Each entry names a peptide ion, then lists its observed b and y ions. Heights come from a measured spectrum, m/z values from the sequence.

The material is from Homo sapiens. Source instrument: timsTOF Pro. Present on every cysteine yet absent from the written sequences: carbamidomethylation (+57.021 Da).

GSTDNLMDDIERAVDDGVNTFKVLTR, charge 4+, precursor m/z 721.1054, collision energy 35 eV
308.711:999 "y5++"
475.178:758 "b5"
488.319:815 "y4"
489.790:976 "y8++"
588.262:781 "b6"
616.414:930 "y5"
625.349:999 "y11++"
763.482:964 "y6"
864.530:448 "y7"
952.421:448 "b18++"
967.029:632 "y17++"
978.573:551 "y8"
1024.542:241 "y18++"
1082.056:792 "y19++"
1134.663:643 "y10"
1147.576:390 "y20++"

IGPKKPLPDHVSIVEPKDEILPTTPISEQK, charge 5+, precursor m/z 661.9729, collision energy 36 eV
404.214:718 "y3"
491.246:958 "y4"
500.769:958 "y9++"
524.355:791 "b5"
542.319:905 "b10++"
591.853:531 "b11++"
604.330:822 "y5"
621.408:104 "b6"
701.383:947 "y6"
802.430:406 "y7"
805.967:999 "b15++"
831.545:614 "b8"
903.478:458 "y8"
946.572:229 "b9"
1000.531:104 "y9"
1083.631:780 "b10"
1303.234:94 "b24++"

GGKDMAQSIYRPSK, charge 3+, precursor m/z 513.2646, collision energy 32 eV
243.145:801 "b3"
331.198:577 "y3"
425.743:577 "y7++"
487.299:534 "y4"
489.213:836 "b5"
525.291:930 "y9++"
560.250:620 "b6"
650.362:999 "y5"
688.308:103 "b7"
763.446:396 "y6"
850.478:672 "y7"
888.424:655 "b9"
978.537:336 "y8"

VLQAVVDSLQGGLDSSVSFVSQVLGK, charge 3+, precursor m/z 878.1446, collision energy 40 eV
317.218:248 "y3"
341.218:999 "b3"
412.255:210 "b4"
511.324:528 "b5"
532.311:299 "y10++"
544.345:350 "y5"
610.392:309 "b6"
631.377:169 "y6"
725.419:124 "b7"
730.446:379 "y7"
790.420:191 "y16++"
812.451:226 "b8"
877.514:487 "y8"
925.535:76 "b9"
954.507:76 "y19++"
964.546:178 "y9"
1053.594:302 "b10"
1061.555:137 "y21++"
1063.615:70 "y10"
1110.615:207 "b11"
1150.647:172 "y11"
1167.637:226 "b12"
1210.637:204 "y24++"
1237.679:181 "y12"
1280.721:76 "b13"

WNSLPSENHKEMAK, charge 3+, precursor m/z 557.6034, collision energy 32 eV
218.150:984 "y2"
537.256:770 "y9++"
585.782:688 "y10++"
642.324:496 "y11++"
685.840:681 "y12++"
742.862:999 "y13++"
743.387:185 "y6"
857.430:422 "y7"
1170.557:377 "y10"

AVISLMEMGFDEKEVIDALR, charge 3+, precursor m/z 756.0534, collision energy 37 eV
284.197:492 "b3"
474.267:447 "y4"
484.313:583 "b5"
587.351:68 "y5"
686.420:651 "y6"
696.362:598 "y12++"
744.396:500 "b7"
761.882:605 "y13++"
815.462:575 "y7"
826.403:848 "y14++"
891.924:795 "y15++"
943.557:462 "y8"
948.466:863 "y16++"
991.982:999 "y17++"
1048.524:371 "y18++"
1187.627:416 "y10"
1334.695:363 "y11"
1391.717:689 "y12"

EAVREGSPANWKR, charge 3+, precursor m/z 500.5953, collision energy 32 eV
489.293:485 "y3"
603.336:407 "y4"
642.321:450 "b6"
650.349:728 "y11++"
674.373:621 "y5"
685.868:999 "y12++"
729.353:321 "b7"
771.426:564 "y6"
1044.522:278 "y9"

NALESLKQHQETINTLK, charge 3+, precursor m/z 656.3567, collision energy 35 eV
299.171:490 "b3"
515.246:529 "b5"
542.293:456 "y9++"
575.304:296 "b10++"
670.370:504 "y11++"
689.419:412 "y6"
746.891:509 "b13++"
770.428:999 "y13++"
818.462:553 "y7"
834.949:500 "y14++"
891.491:805 "y15++"
927.010:437 "y16++"
946.520:291 "y8"
1021.543:112 "b9"
1083.579:218 "y9"
1211.638:315 "y10"

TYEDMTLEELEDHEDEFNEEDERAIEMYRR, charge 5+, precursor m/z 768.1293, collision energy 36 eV
265.118:241 "b2"
494.283:624 "y3"
509.188:258 "b4"
547.798:999 "y8++"
612.319:599 "y9++"
798.875:882 "y12++"
855.897:816 "y13++"
993.952:100 "y15++"
1242.030:575 "y19++"